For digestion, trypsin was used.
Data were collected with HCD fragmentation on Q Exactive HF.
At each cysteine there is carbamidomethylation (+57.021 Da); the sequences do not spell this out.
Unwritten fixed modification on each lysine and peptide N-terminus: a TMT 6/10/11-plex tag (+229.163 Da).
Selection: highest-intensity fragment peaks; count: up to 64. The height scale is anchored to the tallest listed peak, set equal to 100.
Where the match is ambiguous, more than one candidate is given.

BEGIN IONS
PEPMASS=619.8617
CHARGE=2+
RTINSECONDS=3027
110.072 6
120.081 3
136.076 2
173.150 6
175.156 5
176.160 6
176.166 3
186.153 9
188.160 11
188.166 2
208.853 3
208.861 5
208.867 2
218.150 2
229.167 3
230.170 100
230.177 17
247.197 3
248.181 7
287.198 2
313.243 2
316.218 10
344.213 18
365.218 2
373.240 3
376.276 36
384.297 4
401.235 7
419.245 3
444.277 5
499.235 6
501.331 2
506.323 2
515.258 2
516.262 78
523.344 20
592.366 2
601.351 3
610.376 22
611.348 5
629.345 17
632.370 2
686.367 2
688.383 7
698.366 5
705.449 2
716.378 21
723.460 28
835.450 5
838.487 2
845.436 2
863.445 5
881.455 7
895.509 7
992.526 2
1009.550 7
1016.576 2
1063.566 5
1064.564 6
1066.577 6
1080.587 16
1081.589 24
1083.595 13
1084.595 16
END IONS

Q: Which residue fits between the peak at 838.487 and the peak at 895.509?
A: The match is glycine (G): gap 57.022, residue mass 57.021.

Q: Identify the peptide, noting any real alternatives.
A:
- NGDLSFK	99%

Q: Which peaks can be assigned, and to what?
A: 376.28 is y1; 523.34 is y2; 610.38 is y3; 723.46 is y4; 838.49 is y5; 895.51 is y6; 344.21 is b1; 401.24 is b2; 516.26 is b3; 629.35 is b4; 716.38 is b5; 863.45 is b6; 506.32 is y2-NH3; 592.37 is y3-H2O; 705.45 is y4-H2O; 499.24 is b3-NH3; 698.37 is b5-H2O; 845.44 is b6-H2O; 316.22 is a1; 373.24 is a2; 601.35 is a4; 688.38 is a5; 835.45 is a6; 611.35 is parent-NH3++; 120.08 is immonium F; 230.17 is intact tag

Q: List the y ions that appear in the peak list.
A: y1, y2, y3, y4, y5 and y6.

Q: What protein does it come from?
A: Glucosamine-6-phosphate deaminase 1 (GNPDA1, P46926), residues 58 to 64; number of other genes with the same peptide: 1.

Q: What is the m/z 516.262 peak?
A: m/z 516.262 = b3; the first 3 residues (NGD), charge 1+.

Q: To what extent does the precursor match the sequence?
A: We calculate m/z 619.8609, so the error is +1.3 ppm.